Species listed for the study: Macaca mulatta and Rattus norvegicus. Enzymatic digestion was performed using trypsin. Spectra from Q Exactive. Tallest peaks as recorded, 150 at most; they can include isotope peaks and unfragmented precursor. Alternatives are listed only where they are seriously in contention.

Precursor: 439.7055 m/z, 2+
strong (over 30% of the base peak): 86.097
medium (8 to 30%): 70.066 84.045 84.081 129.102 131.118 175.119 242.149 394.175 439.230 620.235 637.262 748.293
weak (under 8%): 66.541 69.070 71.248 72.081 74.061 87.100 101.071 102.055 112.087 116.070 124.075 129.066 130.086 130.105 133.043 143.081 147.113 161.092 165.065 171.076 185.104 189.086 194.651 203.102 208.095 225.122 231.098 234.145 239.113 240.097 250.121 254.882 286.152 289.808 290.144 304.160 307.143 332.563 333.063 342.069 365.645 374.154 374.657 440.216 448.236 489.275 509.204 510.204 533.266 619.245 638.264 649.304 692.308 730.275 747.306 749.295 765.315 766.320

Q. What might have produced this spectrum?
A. IQQDSGCK 99%

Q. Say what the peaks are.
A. 84.05 is immonium Q-NH3 | 84.08 is immonium K-NH3 | 86.10 is immonium L/I | 87.10 is immonium L/I isotope | 101.07 is immonium Q | 129.10 is y_1-H2O | 130.09 is y_1-NH3 | 130.11 is y_1-H2O isotope | 147.11 is y_1 | 225.12 is b_2-NH3 | 242.15 is b_2 | 250.12 is y_2 | 307.14 is y_3 | 374.15 is y_7-H2O++ | 374.66 is y_7-H2O++ isotope | 394.18 is y_4 | 509.20 is y_5 | 510.20 is y_5 isotope | 619.25 is y_6-H2O | 620.24 is y_6-NH3 | 637.26 is y_6 | 638.26 is y_6 isotope | 747.31 is y_7-H2O | 748.29 is y_7-NH3 | 749.30 is y_7-NH3 isotope | 765.32 is y_7 | 766.32 is y_7 isotope